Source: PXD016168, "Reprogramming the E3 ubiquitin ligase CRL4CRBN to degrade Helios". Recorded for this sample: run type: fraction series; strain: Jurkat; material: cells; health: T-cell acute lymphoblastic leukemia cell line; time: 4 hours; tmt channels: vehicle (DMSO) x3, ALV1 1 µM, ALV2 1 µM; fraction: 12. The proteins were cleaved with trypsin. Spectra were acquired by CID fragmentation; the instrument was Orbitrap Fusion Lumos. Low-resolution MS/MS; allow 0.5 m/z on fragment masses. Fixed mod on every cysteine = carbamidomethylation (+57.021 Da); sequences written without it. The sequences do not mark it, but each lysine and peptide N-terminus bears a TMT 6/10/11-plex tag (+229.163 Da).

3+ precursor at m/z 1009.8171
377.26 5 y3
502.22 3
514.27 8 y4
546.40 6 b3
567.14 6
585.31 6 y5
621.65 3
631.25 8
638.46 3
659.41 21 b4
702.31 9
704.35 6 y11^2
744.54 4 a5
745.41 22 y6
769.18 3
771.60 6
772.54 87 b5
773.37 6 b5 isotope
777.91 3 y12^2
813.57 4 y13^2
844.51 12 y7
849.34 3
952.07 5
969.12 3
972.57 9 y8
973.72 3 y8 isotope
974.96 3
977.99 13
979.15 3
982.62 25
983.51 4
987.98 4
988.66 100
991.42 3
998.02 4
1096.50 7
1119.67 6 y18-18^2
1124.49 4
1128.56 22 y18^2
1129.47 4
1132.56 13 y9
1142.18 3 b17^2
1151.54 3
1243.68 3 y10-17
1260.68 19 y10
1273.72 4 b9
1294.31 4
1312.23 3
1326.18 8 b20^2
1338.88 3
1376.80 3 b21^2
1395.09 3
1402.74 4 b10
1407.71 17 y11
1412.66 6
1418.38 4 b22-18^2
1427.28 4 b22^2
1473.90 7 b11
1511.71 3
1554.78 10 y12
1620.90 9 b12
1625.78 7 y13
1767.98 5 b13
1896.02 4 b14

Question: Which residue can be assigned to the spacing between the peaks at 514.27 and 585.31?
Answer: The peaks are 71.04 apart, matching alanine (A) with residue mass 71.04.

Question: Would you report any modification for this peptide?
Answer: Yes, as follows: oxidation on M8.

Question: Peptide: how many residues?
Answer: Its length is 23 residues.

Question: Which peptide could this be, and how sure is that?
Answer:
#1 TSQLIPEM(ox)QEAFFQCQVCAHTTR	99%

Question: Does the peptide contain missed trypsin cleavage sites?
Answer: Zero.

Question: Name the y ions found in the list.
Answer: y3, y4, y5, y6, y7, y8, y9, y10, y11, y12, y13 and y18.

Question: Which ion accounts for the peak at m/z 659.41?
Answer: The signal at m/z 659.41 is annotated b4: the first 4 residues (TSQL), charge 1+.

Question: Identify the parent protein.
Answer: DNA replication licensing factor MCM4 (MCM4, P33991), residues 292 to 314.